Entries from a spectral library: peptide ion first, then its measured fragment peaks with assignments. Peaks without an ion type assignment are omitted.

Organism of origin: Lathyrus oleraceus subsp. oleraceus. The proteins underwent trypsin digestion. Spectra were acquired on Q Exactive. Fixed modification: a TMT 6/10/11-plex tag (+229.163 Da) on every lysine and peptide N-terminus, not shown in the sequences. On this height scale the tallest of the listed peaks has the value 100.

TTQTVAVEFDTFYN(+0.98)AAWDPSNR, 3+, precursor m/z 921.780
120.08 ... 44 = F immonium
136.08 ... 12 = Y immonium
143.12 ... 4 = internal VA-CO
158.09 ... 4 = y1-NH3
171.11 ... 6 = internal VA
175.12 ... 21 = y1
187.07 ... 4 = internal N(+0.98)A
199.07 ... 4 = internal DT-H2O
217.08 ... 6 = internal DT
221.13 ... 5 = internal TF-CO
229.12 ... 8 = internal VE
230.17 ... 11 = tag ion
231.11 ... 9 = internal TF-H2O
249.12 ... 7 = internal TF
272.14 ... 7 = y2-NH3
299.13 ... 5 = internal PSN
300.16 ... 4 = internal AVE
331.22 ... 5 = b1
432.27 ... 6 = b2
455.23 ... 4 = y4-H2O
456.22 ... 15 = y4-NH3
473.25 ... 100 = y4
560.32 ... 19 = b3
588.27 ... 5 = y5
633.38 ... 9 = a4
643.36 ... 27 = b4-H2O
661.37 ... 59 = b4
732.44 ... 11 = a5
742.43 ... 30 = b5-H2O
760.44 ... 57 = b5
774.35 ... 4 = y6
803.48 ... 4 = a6
831.48 ... 97 = b6
916.43 ... 7 = y8
930.55 ... 39 = b7
1031.46 ... 7 = y9
1059.59 ... 34 = b8
1194.52 ... 6 = y10
1321.68 ... 4 = b10
Match confidence: 0.98

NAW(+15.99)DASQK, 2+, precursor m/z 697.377
230.17 ... 100 = tag ion
316.22 ... 14 = a1
344.21 ... 36 = b1
376.28 ... 22 = y1
387.25 ... 16 = a2
415.25 ... 20 = b2
487.31 ... 3 = y2-NH3
504.33 ... 10 = y2
589.33 ... 4 = a3
591.37 ... 12 = y3
662.40 ... 21 = y4
714.34 ... 2 = b4-H2O
715.33 ... 3 = b4-NH3
732.35 ... 28 = b4
777.43 ... 15 = y5
803.39 ... 3 = b5
890.42 ... 4 = b6
979.50 ... 4 = y6
1050.53 ... 6 = y7
1393.74 ... 20 = precursor
Match confidence: 0.90